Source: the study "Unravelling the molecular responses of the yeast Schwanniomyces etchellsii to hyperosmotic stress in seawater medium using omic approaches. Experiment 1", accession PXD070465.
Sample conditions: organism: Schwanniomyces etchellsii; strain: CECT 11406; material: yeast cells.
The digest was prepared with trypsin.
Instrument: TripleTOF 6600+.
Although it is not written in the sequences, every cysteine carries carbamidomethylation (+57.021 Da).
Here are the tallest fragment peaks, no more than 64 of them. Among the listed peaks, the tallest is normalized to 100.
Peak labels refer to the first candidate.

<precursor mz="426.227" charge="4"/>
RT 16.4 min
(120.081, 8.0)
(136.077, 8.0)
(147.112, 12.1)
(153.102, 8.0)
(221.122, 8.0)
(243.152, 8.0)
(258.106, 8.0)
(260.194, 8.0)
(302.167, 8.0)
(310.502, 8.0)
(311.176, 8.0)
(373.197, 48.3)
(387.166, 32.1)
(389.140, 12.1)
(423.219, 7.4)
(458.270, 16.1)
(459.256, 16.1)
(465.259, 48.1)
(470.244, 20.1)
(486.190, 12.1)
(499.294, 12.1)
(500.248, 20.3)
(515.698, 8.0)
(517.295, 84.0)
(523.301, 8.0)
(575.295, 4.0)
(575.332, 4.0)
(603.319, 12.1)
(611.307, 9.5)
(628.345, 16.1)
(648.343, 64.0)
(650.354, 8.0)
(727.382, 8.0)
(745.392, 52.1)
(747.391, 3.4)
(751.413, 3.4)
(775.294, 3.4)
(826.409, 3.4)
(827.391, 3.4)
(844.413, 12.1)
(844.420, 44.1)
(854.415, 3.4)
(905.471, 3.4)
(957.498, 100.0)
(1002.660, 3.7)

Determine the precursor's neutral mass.
Applying (m/z − 1.00728) × 4 yields 1700.879 Da.

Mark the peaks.
147.11 y1, 258.11 int(EQ), 260.19 y2, 373.20 y6(2+), 387.17 b3, 470.24 b8-H2O(2+), 499.29 y4-H2O, 500.25 b4, 517.30 y4, 611.31 b5-NH3, 628.35 b5, 648.34 y5, 727.38 y6-H2O, 745.39 y6, 826.41 b7-H2O, 827.39 b7-NH3, 844.41 b7, 957.50 b8

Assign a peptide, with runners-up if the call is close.
RDDIKTDIPMEQLK - 99%

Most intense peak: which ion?
The signal at m/z 957.498 corresponds to b8, namely the first 8 residues (RDDIKTDI), charge 1+.

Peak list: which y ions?
y1, y2, y4, y5 and y6.

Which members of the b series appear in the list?
b3, b4, b5, b7 and b8.